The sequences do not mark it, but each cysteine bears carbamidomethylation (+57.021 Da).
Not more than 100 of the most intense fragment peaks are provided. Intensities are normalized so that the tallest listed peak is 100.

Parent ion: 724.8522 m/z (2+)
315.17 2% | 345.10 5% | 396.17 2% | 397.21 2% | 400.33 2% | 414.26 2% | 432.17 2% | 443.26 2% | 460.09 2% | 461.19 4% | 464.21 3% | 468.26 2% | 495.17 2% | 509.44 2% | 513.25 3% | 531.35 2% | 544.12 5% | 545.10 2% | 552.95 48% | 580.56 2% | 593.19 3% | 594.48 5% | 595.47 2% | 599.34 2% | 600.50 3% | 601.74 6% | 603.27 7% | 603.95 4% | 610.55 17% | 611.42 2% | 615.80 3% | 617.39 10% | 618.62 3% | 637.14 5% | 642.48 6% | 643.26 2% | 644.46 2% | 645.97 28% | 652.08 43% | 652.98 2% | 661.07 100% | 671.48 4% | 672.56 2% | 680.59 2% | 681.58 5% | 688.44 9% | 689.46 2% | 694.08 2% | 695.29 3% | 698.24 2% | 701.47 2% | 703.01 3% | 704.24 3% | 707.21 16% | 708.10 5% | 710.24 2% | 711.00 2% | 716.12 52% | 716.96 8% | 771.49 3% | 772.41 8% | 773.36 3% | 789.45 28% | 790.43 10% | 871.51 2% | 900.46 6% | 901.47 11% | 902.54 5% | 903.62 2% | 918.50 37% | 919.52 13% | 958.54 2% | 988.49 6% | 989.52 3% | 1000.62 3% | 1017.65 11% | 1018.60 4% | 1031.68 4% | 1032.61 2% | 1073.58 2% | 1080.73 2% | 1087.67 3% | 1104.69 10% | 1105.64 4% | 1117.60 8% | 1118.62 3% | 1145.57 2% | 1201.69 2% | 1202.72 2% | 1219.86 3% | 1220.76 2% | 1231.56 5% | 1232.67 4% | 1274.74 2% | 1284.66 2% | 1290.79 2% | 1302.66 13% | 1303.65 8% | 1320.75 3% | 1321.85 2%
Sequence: SAADSVETARENAK 0.99
Modifications: none
Formula: C57H97N19O25
Calculated monoisotopic mass: 1447.6903 Da
Mass error: -0.3 ppm
Organism: Bacillus subtilis
Peak identities:
mz,ion
345.10,b4
414.26,b5-H2O
432.17,b5
513.25,b6-H2O
531.35,b6
552.95,y10^2+
599.34,y5-H2O
610.55,y11^2+
617.39,y5
645.97,y12^2+
652.08,b13^2+
671.48,y6-NH3
672.56,y6-NH3 iso1
688.44,y6
689.46,y6 iso1
716.12,precursor-H2O^2+
771.49,y7-H2O
772.41,y7-NH3
773.36,y7-NH3 iso1
789.45,y7
790.43,y7 iso1
900.46,y8-H2O
901.47,y8-NH3
902.54,y8-NH3 iso1
918.50,y8
919.52,y8 iso1
988.49,b10
989.52,b10 iso1
1000.62,y9-NH3
1017.65,y9
1018.60,y9 iso1
1087.67,y10-NH3
1104.69,y10
1105.64,y10 iso1
1117.60,b11
1118.62,b11 iso1
1202.72,y11-NH3
1231.56,b12
1232.67,b12 iso1
1284.66,b13-H2O
1302.66,b13
1303.65,b13 iso1

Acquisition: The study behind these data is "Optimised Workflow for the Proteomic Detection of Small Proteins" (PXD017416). Sample origin: Bacillus subtilis subsp. subtilis str. 168. Sample conditions: strain: 168 trp+; material: cells (intracellular proteins); extract: Lys-C digest; method: LTQ Orbitrap Elite, CID. Precursors were fragmented using CID. MS2 resolution: low (0.5 m/z tolerance).